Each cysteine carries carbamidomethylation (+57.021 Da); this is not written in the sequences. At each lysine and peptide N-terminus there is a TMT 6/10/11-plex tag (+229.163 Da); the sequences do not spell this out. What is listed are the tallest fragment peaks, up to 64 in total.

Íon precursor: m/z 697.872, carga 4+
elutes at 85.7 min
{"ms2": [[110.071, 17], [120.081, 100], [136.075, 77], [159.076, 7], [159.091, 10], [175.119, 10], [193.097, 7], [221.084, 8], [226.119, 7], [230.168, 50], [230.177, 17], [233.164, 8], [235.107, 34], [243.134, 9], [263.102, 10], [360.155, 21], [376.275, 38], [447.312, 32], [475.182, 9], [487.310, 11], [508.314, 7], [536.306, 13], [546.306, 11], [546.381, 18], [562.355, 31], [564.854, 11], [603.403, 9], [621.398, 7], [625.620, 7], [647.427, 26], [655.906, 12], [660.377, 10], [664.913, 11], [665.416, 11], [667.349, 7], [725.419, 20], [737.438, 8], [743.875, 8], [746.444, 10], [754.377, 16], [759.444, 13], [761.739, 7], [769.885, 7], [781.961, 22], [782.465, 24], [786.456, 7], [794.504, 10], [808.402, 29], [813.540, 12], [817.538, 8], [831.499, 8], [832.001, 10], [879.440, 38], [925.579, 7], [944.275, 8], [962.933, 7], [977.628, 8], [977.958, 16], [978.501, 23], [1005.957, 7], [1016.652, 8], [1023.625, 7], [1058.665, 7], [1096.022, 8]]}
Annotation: 376.275: y1 +K; 447.312: y2 +A; 546.381: y3 +V; 647.427: y4 +T; 817.538: y6 +GL; 546.306: b3 +QTS; 808.402: b5 +FD; 879.440: b6 +A; 978.501: b7 +V; 360.155: int. DPF; 475.182: int. DPFD; 120.081: immonium F; 230.168: whole tag
Candidates, best first:
#1 QTSFDAVFLDPFDVCGLTVAK | fairly high
Modified residues: only the fixed ones; Elemental formula: C122[13C]8H200N26[15N]2O37S; Calculated monoisotopic mass: 2787.4559 Da; Residues whose order the peaks leave open: Q1-S3, F4-D5, F8-C15, G16-L17

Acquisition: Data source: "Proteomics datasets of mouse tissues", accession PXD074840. Organism: Mus musculus. The sample: strain: C57BL/6N; sex: male and female mixed in TMT set. Digestion protease: trypsin. Which instrument and fragmentation? Orbitrap Exploris 240 and HCD.